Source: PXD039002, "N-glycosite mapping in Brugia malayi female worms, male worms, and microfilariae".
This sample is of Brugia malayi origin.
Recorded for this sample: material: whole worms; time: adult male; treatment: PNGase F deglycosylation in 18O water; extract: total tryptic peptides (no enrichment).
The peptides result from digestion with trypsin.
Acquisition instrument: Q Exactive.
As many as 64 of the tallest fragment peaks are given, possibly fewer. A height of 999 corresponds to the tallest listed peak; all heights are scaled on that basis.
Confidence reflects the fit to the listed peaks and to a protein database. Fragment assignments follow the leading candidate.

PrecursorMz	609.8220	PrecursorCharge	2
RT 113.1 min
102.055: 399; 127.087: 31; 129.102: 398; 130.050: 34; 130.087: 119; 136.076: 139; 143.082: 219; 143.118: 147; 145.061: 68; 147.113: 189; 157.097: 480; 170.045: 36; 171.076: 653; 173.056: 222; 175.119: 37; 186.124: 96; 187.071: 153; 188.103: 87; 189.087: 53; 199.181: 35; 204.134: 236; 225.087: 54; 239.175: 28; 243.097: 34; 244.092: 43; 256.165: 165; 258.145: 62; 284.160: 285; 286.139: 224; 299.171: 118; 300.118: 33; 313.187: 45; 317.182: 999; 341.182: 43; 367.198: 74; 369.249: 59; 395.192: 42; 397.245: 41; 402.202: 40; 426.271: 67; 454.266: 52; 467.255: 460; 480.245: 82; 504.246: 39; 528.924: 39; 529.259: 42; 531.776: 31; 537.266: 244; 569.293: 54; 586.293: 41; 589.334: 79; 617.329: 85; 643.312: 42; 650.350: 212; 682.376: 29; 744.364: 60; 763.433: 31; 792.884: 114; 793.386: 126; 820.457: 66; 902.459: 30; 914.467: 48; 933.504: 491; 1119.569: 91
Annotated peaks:
147.11: y1
204.13: y2
317.18: y3
480.25: y4
537.27: y5
650.35: y6
763.43: y7
820.46: y8
933.50: y9
467.26: y9++
531.78: y10++
1119.57: y11
157.10: b2
286.14: b3
569.29: b6
682.38: b7
902.46: b9
130.09: y1-NH3
186.12: y2-H2O
299.17: y3-H2O
129.10: a2
258.15: a3
143.08: P(+15.99)G-CO internal
171.08: P(+15.99)G internal
187.07: GE internal
225.09: EP(+15.99)-H2O internal
243.10: EP(+15.99) internal
284.16: P(+15.99)GI internal
300.12: GEP(+15.99) internal
397.25: P(+15.99)GII internal
454.27: P(+15.99)GIIG internal
617.33: P(+15.99)GIIGY internal
102.06: immonium E
136.08: immonium Y
Match: VGEP(+15.99)GIIGYP(+15.99)GK [90%]
Modifications: oxidation on P4 and oxidation on P10 | Cleavages seen: 11 of 11 | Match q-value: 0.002 | Protein: BMA-EMB-9, isoform a (Bma-emb-9, A0A1I9G4A2) | Location: 765-776 | Taxon: Brugia malayi | Order not fixed by the main ion series: none